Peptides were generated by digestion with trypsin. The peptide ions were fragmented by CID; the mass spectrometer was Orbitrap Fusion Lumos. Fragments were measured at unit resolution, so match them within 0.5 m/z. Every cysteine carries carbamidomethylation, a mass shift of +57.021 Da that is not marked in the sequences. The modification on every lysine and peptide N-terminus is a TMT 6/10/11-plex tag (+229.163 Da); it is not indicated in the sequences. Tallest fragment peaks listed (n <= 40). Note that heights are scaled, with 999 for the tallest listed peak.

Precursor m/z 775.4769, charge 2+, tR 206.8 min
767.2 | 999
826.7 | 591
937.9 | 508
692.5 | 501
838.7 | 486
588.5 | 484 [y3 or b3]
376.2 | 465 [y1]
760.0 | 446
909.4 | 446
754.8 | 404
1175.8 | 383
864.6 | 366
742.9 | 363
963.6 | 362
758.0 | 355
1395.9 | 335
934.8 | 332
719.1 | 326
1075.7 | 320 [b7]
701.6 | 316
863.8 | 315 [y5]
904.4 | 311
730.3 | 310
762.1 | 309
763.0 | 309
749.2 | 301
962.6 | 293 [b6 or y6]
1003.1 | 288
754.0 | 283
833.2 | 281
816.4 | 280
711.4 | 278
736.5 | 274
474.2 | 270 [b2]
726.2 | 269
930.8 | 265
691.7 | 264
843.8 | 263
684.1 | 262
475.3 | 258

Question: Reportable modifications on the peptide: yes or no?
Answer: None to report.

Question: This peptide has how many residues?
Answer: It has 9 residues.

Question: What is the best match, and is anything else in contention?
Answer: PFNVQFLVK (confidence 0.99)

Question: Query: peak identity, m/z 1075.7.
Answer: The peak at m/z 1075.7 belongs to b7, i.e. the first 7 residues (PFNVQFL), charge 1+.